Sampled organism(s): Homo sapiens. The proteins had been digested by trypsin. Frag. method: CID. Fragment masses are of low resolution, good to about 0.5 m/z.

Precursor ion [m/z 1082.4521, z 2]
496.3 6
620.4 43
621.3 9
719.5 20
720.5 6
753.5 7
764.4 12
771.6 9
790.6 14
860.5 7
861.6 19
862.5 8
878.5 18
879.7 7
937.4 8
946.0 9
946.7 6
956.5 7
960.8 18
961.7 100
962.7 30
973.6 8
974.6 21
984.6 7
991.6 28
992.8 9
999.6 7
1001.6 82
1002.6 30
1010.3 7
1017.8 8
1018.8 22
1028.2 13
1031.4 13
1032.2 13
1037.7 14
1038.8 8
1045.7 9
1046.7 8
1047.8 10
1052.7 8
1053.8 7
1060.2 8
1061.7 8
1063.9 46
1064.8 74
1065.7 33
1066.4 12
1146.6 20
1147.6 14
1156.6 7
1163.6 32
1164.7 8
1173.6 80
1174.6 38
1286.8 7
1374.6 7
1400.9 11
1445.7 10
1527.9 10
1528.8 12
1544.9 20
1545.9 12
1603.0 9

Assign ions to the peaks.
620.4	y_5
719.5	y_6
790.6	y_7
1001.6	y_9
1173.6	y_10
1286.8	y_11
1400.9	y_12
1603.0	y_14
946.0	y_16++
764.4	b_6
878.5	b_7
991.6	b_8
1163.6	b_9
1374.6	b_11
1445.7	b_12
1544.9	b_13
984.6	y_9-NH3
1156.6	y_10-NH3
860.5	b_7-H2O
861.6	b_7-NH3
973.6	b_8-H2O
974.6	b_8-NH3
1146.6	b_9-NH3
1527.9	b_13-NH3
621.3	y_5 M+1
720.5	y_6 M+1
862.5	b_7-NH3 M+1
992.8	b_8 M+1
1002.6	y_9 M+1
1147.6	b_9-NH3 M+1
1164.7	b_9 M+1
1174.6	y_10 M+1
1545.9	b_13 M+1

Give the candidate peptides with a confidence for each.
LC(cam)QC(cam)SDNID(cam)PNAVGNC(cam)NR, probability 90%

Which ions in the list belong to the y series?
y5, y6, y7, y9, y10, y11, y12, y14 and y16.

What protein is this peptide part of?
Laminin subunit gamma-1 (LAMC1, P11047), residues 827 to 844.